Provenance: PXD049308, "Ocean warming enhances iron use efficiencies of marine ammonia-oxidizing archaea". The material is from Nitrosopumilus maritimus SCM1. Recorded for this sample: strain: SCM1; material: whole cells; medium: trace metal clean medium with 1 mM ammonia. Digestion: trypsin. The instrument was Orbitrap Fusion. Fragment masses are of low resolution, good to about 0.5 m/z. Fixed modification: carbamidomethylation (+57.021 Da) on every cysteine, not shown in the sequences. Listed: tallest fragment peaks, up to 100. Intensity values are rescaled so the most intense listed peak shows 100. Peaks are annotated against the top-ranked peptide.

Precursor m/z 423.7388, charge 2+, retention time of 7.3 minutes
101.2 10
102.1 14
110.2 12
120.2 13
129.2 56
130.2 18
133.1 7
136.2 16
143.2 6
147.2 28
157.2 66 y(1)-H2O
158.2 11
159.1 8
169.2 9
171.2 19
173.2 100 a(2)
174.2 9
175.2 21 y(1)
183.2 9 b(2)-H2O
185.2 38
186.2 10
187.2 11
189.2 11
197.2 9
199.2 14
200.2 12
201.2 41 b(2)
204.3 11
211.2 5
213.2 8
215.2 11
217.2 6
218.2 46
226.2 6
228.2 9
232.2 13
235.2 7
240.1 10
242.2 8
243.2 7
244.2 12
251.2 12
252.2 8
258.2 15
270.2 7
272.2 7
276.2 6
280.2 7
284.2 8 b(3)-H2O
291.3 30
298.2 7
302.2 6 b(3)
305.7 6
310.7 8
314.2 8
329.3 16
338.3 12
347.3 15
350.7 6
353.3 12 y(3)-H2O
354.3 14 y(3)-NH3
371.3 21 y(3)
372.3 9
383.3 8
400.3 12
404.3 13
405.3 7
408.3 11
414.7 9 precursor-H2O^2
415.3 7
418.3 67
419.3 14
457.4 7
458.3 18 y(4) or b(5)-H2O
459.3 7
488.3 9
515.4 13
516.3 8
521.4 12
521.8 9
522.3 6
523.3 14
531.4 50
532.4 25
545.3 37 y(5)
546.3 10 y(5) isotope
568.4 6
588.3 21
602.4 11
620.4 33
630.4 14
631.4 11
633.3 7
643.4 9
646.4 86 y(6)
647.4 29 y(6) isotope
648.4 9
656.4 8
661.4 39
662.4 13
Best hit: SLTSSPVR
ID confidence: 99%
Also possible: none in contention
Modifications: none | Elemental formula: C35H63N11O13 | Monoisotopic mass: 845.4607 Da | Error: +2.8 ppm | Share of listed intensity explained: 30% | Source protein: MscS Mechanosensitive ion channel (Nmar_0971, A9A2F6) | Precursor neutral mass: 845.463 Da | Residues the ladder does not order: S1-L2, P6-V7